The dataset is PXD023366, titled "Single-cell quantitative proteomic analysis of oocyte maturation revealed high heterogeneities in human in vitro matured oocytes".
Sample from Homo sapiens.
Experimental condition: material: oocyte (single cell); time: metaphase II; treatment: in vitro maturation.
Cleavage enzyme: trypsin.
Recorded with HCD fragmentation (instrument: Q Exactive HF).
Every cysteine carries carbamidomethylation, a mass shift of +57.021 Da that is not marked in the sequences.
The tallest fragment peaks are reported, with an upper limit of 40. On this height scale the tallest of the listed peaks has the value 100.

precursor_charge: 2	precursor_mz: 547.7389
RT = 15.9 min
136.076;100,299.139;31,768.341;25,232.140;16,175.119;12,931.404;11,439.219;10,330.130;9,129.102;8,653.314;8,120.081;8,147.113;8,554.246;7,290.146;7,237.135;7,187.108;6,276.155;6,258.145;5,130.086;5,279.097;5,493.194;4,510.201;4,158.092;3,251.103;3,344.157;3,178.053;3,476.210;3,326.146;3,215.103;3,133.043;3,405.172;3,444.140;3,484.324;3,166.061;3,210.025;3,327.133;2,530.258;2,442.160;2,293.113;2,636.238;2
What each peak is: 129.102 y1-H2O, 130.086 y1-NH3, 136.076 immonium Y, 147.113 y1, 187.108 DV-CO internal, 215.103 DV internal, 251.103 YD-CO internal, 258.145 y2-H2O, 276.155 y2, 279.097 YD internal, 293.113 YE internal, 299.139 a2, 327.133 b2, 330.130 DVD internal, 439.219 y3, 442.160 b3, 493.194 YDVD internal, 554.246 y4, 653.314 y5, 768.341 y6, 931.404 y7
Interpretation: YYDVDYEK, 99%
Modified residues: none | Molecular formula: C51H67N9O18 | Calculated mass: 1093.4604 Da | Precursor mass error: +2.6 ppm | Cleavages seen: 7 of 7 | Species: Homo sapiens | Peptide ends: one end was not made by the enzyme | Order not shown by the fragments: none